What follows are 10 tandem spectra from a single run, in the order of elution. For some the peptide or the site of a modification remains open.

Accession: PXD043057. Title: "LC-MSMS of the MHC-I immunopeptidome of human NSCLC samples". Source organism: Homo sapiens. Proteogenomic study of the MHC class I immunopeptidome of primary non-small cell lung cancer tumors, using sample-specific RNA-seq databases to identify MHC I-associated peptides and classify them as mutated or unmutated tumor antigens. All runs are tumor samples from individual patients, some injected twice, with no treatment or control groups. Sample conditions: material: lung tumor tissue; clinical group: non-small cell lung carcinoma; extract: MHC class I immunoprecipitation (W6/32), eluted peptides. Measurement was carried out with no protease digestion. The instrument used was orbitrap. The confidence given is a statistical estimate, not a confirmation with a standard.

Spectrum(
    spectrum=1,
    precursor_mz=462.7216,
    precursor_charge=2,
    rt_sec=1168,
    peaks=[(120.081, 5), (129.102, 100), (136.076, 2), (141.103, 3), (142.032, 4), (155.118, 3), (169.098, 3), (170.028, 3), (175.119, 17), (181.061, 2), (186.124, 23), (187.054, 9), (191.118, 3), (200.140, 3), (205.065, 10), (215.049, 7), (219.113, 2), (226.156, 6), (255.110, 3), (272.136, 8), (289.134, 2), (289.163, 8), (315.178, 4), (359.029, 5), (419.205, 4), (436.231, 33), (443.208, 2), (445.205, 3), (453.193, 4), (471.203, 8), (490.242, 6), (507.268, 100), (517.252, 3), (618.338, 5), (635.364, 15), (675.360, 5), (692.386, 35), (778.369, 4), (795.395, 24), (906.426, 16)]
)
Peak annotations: 175.119 y1 +R, 289.163 y2 +N, 436.231 y3 +F, 507.268 y4 +A, 635.364 y5 +K, 692.386 y6 +G, 795.395 y7 +C, 272.136 y2-NH3, 419.205 y3-NH3, 490.242 y4-NH3, 618.338 y5-NH3, 675.360 y6-NH3, 778.369 y7-NH3, 215.049 b2-H2O, 471.203 b5-H2O, 205.065 a2, 186.124 internal-GK, 191.118 internal-AF-CO, 200.140 internal-KA, 219.113 internal-AF, 289.134 internal-CGK, 120.081 imm F
Peptide matches:
- ECGKAFNR [0.99]
Intensity explained: 65%
Cleavages seen: 7 of 7

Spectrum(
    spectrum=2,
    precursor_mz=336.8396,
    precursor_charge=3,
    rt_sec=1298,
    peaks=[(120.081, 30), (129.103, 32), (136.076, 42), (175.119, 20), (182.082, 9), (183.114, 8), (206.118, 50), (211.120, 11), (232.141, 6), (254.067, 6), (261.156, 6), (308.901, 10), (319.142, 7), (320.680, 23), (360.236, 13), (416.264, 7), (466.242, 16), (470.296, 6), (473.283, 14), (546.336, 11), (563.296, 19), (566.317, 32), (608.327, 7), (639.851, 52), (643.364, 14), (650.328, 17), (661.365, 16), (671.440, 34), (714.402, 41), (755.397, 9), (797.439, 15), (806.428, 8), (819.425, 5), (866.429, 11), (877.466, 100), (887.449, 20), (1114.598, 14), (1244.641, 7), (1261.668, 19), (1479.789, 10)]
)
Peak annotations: 182.082 y1 +Y, 466.242 y4 +GRA, 563.296 y5 +P, 650.328 y6 +S, 806.428 y7 +R, 877.466 y8 +A, 136.076 imm Y
Peptide matches:
- MARSPGRAY [0.99]
Intensity explained: 27%
Cleavages seen: 6 of 8
Protein match: Desmoglein-2 (DSG2, Q14126)

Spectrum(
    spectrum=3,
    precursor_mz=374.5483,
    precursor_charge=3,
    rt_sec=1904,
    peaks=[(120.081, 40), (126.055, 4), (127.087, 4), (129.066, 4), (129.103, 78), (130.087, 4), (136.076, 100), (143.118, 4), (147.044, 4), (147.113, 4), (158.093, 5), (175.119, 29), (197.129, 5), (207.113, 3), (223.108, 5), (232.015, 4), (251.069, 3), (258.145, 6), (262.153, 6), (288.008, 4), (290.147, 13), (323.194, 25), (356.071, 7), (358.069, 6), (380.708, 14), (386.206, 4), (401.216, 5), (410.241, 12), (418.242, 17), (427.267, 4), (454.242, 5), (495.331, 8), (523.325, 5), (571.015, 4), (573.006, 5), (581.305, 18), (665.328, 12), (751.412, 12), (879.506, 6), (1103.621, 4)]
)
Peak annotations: 175.119 y1 +R, 290.147 y2 +D, 418.242 y3 +K, 581.305 y4 +Y, 751.412 y6 +GI, 879.506 y7 +K, 158.093 y1-NH3, 401.216 y3-NH3, 410.241 b4-H2O, 523.325 b5-H2O, 136.076 imm Y
Peptide matches:
- ELKGIYKDR [0.99]
Intensity explained: 44%
Cleavages seen: 6 of 8
Protein match: ATPase family AAA domain-containing protein 2 (ATAD2, Q6PL18)

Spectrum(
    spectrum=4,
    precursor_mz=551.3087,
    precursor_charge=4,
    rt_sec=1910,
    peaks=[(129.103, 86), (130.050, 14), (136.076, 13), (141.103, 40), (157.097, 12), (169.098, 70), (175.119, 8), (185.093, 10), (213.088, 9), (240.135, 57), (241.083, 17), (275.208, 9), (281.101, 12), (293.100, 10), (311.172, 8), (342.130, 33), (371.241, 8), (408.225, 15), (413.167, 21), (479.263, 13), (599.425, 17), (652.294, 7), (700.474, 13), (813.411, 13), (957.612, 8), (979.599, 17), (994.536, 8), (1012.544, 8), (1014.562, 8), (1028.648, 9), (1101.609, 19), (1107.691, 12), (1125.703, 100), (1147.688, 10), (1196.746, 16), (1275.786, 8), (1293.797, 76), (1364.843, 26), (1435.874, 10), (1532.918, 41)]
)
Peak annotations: none made
Peptide matches: not identified

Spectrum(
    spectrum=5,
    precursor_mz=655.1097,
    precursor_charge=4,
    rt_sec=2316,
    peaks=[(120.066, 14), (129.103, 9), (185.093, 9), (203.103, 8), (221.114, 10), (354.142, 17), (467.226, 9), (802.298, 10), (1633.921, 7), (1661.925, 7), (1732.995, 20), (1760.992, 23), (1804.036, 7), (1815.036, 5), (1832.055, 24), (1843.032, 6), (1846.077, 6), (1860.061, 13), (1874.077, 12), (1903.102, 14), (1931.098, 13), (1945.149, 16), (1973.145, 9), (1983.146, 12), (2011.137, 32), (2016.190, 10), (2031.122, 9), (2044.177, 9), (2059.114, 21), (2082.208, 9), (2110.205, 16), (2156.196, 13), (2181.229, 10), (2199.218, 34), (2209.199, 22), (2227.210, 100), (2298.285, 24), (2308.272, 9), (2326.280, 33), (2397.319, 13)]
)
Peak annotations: 120.066 y1 +T, 221.114 y2 +T, 354.142 b3 +TDH, 467.226 b4 +L, 2059.114 b18, 2227.210 b20 +PA, 2326.280 b21 +V, 2397.319 b22 +A, 203.103 y2-H2O, 2209.199 b20-H2O, 2308.272 b21-H2O, 2031.122 a18, 2199.218 a20, 2298.285 a21
Peptide matches:
- TDHLVKTHTRVSVQRTQAPAVATT [0.90]
Intensity explained: 50%
Cleavages seen: 7 of 23
Protein match: Small ribosomal subunit protein uS5 (RPS2, P15880)

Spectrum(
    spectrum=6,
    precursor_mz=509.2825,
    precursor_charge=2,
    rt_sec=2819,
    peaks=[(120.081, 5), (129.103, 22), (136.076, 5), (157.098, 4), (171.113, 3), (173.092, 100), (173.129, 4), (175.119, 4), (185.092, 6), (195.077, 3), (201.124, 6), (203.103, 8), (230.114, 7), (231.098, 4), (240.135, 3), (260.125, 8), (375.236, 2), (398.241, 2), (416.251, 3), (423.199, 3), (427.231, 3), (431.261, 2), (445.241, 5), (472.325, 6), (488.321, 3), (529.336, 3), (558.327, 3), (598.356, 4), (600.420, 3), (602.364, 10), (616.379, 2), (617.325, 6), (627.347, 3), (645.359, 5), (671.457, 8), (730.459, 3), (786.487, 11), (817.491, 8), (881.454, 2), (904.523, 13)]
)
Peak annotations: 173.092 y2 +PG, 260.125 y3 +S, 230.114 b2 +TQ, 445.241 b4 +KS, 558.327 b5 +L, 645.359 b6 +S, 427.231 b4-H2O, 627.347 b6-H2O, 157.098 internal-SP-CO, 173.129 internal-SL-CO, 185.092 internal-SP, 201.124 internal-SL, 416.251 internal-KSLS
Peptide matches:
- TQKSLSLSPG [0.95]
Intensity explained: 51%
Cleavages seen: 6 of 9
Protein match: Immunoglobulin gamma-1 heavy chain (P0DOX5)

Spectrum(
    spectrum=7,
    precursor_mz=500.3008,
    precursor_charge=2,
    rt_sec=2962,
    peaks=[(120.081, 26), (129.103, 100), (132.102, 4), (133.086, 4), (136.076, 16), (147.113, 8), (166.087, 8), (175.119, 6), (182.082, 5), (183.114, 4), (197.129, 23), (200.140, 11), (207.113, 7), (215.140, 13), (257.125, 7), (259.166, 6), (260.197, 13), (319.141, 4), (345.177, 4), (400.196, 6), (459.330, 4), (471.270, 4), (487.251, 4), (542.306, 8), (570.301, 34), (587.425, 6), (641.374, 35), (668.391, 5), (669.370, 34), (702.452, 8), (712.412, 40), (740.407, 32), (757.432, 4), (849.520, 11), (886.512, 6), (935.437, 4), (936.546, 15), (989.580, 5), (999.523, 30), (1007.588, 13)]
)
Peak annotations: none made
Peptide matches: unassigned

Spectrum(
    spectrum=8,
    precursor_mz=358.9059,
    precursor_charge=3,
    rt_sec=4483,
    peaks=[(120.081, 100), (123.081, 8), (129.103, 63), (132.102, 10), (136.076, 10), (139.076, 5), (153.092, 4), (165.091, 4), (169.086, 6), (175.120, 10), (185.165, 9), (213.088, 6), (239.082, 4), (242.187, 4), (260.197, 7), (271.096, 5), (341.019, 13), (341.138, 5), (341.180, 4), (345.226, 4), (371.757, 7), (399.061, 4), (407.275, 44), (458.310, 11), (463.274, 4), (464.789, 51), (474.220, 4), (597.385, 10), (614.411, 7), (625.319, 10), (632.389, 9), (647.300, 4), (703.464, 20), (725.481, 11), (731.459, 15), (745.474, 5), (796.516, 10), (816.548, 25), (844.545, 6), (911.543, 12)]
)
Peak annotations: none made
Peptide matches: unidentified

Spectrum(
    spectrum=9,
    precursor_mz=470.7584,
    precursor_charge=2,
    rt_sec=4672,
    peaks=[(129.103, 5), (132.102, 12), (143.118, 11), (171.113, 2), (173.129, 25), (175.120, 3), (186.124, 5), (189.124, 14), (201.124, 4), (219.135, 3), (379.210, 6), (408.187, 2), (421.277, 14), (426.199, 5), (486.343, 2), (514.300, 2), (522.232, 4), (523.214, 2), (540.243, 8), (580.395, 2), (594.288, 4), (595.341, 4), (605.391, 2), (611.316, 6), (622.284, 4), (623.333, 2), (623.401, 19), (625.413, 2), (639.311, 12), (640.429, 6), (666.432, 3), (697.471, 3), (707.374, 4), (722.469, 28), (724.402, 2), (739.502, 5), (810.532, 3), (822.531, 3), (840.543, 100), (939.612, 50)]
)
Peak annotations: 132.102 y1 +L, 189.124 y2 +G, 426.199 b4, 540.243 b5 +N, 639.311 b6 +V, 171.113 y2-H2O, 408.187 b4-H2O, 522.232 b5-H2O, 523.214 b5-NH3, 622.284 b6-NH3, 611.316 a6
Peptide matches:
- (pyro)-QEGKNVIGL [0.95]
Intensity explained: 18%
Cleavages seen: 5 of 8
Protein match: Transgelin-2 (TAGLN2, P37802)

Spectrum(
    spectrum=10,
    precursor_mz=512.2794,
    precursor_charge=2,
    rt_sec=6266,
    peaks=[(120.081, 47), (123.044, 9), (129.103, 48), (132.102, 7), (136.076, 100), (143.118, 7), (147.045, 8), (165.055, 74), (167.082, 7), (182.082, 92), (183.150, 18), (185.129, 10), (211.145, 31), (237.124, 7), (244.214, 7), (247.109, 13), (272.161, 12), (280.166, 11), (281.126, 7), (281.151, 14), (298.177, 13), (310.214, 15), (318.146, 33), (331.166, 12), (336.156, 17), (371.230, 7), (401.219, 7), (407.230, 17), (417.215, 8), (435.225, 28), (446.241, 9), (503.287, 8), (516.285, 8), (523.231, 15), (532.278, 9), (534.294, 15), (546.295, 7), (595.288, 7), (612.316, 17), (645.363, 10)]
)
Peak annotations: 182.082 y1 +Y, 281.151 y2 +V, 185.129 b2 +IA, 446.241 b4 +FN, 612.316 b6-H2O, 280.166 internal-PSL-H2O, 298.177 internal-PSL, 120.081 imm F, 136.076 imm Y
Peptide matches:
- IAFNPSLVY [0.85]
- none of these [0.15]
Intensity explained: 39%
Cleavages seen: 4 of 8
Protein match: Collagen alpha-3(VI) chain (COL6A3, P12111)